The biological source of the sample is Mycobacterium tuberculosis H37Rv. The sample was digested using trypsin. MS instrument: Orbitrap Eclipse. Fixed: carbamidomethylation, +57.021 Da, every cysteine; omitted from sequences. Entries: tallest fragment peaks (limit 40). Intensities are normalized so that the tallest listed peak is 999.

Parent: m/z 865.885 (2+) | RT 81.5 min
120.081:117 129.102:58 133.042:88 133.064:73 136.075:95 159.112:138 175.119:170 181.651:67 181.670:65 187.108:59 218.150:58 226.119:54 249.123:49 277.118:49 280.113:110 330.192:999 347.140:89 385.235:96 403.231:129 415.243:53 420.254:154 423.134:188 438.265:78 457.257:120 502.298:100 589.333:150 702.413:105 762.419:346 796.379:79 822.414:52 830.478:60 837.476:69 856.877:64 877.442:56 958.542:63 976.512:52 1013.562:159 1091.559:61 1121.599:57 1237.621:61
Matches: {"FEM(+15.99)DTDVDPIDVYR": "90%"}
Modified residues: oxidation on M3; Theoretical neutral mass: 1729.7505 Da; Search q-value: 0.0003; Protein: Anthranilate synthase component 1 (trpE, P9WFX3); Taxon: Mycobacterium tuberculosis; Residues whose order the peaks leave open: F1-E2, M3-D6, P9-Y13
What each peak is: 175.119 [y1 +R] | 762.419 [y6] | 877.442 [y7 +D] | 976.512 [y8 +V] | 277.118 [b2 +FE] | 249.123 [a2] | 856.877 [prec-H2O^2] | 120.081 [immonium F] | 136.075 [immonium Y]
Probable second peptide in the scan: SVCFDYQQLSVGQAK (2+, m/z 865.42): 187.108 [b2] | 218.150 [y2] | 347.140 [b3] | 403.231 [y4] | 502.298 [y5] | 589.333 [y6] | 702.413 [y7] | 830.478 [y8] | 1121.599 [y10]